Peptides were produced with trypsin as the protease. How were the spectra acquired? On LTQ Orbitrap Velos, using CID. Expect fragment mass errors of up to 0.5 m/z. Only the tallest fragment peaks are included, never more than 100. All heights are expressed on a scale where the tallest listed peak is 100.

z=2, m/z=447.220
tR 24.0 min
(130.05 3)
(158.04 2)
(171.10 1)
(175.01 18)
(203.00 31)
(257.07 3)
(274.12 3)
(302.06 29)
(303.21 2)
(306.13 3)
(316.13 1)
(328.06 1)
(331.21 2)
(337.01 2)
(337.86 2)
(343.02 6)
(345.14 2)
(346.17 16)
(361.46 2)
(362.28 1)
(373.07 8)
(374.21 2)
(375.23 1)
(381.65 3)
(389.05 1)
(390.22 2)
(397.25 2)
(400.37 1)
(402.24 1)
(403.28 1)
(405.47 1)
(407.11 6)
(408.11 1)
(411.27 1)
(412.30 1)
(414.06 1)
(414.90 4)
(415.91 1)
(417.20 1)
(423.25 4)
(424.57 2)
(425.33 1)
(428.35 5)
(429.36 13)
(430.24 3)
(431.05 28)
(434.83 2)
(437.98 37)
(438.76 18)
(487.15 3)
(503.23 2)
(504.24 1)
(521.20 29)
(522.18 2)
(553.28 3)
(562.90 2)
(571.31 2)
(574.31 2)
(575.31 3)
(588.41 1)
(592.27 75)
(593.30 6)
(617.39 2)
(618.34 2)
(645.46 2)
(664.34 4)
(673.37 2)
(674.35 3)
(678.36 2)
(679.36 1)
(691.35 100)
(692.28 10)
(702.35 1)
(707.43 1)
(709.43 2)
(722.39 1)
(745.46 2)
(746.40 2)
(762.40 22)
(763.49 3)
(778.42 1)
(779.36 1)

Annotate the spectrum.
691.35 (y6); 592.27 (y5); 437.98 (prec-18^2); 203.00 (b2); 302.06 (b3); 521.20 (y4); 762.40 (y7); 175.01 (y1 or a2); 346.17 (y6^2); 692.28 (y6 M+1); 373.07 (b4); 407.11 (y3); 593.30 (y5 M+1); 274.12 (a3); 381.65 (y7^2); 487.15 (b5); 306.13 (y2); 763.49 (y7 M+1); 674.35 (y6-17); 345.14 (a4); 158.04 (y1-17); 374.21 (b4 M+1); 522.18 (y4 M+1); 408.11 (y3 M+1)

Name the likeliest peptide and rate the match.
MAVANTMR
Estimated probability: 0.99

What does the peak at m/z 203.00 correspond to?
The peak at m/z 203.00 belongs to b2, i.e. the first 2 residues (MA), charge 1+.

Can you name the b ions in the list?
b2, b3, b4 and b5.

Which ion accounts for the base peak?
m/z: 691.35 | Ion: y6 | Description: the last 6 residues (VANTMR), charge 1+